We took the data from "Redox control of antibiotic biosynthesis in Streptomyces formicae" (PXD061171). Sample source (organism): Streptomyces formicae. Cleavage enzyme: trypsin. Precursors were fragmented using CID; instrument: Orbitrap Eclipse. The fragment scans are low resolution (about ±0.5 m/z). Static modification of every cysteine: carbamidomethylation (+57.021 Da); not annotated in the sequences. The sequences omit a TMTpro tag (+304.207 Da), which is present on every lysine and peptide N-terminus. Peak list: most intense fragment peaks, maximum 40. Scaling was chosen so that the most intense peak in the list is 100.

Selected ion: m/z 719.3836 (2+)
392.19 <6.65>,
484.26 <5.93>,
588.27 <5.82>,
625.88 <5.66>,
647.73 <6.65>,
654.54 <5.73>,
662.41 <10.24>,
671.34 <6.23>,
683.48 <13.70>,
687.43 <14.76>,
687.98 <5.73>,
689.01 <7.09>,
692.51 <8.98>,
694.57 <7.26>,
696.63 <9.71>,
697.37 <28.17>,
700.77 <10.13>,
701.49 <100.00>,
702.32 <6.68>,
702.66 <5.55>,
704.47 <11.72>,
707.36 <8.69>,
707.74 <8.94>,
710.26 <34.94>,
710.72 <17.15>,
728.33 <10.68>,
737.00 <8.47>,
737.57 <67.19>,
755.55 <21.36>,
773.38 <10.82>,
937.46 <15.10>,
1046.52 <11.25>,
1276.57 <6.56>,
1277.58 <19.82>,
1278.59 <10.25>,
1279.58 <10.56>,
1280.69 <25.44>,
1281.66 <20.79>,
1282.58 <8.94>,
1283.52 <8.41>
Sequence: SATQGTSPASAR
ID confidence: 0.90
Mods: only the fixed ones; Calculated mass: 1436.7544 Da; Precursor error: -1.2 ppm; Share of listed intensity explained: 17%; Bond coverage: 4 of 11; Stretches of unproven order: A2-Q4, G5-T6, P8-R12
Marked peaks:
| m/z | ion |
|---|---|
| 392.19 | b(1) |
| 484.26 | y(5)-NH3 |
| 588.27 | y(6) |
| 671.34 | y(7)-H2O |
| 692.51 | b(4) |
| 710.26 | precursor-H2O^2 |
| 728.33 | y(8)-H2O |
| 937.46 | b(7) |
| 1046.52 | y(11) |